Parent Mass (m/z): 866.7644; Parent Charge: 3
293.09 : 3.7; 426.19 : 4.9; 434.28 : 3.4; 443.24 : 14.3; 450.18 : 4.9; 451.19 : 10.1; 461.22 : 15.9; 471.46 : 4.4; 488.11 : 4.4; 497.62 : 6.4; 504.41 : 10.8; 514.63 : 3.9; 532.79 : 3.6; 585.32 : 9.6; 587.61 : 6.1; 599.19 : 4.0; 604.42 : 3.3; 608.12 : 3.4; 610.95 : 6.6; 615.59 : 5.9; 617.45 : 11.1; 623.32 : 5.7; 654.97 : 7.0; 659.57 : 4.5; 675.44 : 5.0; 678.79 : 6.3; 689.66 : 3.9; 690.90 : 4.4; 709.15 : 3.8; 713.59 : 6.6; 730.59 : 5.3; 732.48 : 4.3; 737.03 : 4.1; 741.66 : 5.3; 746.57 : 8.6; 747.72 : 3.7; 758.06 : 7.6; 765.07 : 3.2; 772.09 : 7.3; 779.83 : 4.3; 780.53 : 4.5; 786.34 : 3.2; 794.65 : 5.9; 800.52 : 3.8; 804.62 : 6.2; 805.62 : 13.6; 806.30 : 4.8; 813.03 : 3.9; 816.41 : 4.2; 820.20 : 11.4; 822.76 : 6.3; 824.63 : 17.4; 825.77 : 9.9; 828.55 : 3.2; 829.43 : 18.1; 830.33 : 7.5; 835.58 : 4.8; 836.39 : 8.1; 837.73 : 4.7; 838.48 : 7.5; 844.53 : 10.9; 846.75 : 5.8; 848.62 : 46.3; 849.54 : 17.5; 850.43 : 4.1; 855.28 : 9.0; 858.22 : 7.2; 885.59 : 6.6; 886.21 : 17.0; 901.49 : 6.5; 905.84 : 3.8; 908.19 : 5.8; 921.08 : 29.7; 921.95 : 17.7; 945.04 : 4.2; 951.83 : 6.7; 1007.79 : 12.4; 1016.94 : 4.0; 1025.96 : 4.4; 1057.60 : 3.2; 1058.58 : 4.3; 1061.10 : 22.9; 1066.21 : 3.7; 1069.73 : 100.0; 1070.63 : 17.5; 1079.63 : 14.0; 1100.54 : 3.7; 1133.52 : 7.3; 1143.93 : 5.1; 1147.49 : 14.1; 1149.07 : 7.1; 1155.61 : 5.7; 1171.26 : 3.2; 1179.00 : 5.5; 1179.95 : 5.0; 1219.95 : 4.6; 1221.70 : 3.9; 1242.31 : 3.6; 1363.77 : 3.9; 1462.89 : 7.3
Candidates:
1. C[+57.0215]QGDPTVAPPFHIVQTATEVFQR	99%
Error: +0.7 ppm | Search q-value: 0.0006 | Organism: Trypanosoma brucei | Neutral mass: 2597.271 Da | Order not shown by the fragments: C1-D4, P5-V7, P9-V14, T16-V20, F21-R23
Fragment annotation: y3 450.18; y9 1079.63; y15++ 885.59; y16++ 921.08; y19++ 1069.73; b4 461.22; b8 829.43; b15++ 824.63; b4-H2O 443.24; b8 isotope 830.33

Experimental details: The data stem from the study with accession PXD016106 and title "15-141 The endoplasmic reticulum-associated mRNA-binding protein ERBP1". The biological source of the sample is Trypanosoma brucei. Recorded for this sample: material: bloodstream-form cells, affinity-purified protein complexes; extract: tandem affinity purification eluate. Cleavage enzyme: trypsin. The fragmentation method was CID, and the measurements were made on LTQ Orbitrap. Fragments were measured at unit resolution, so match them within 0.5 m/z.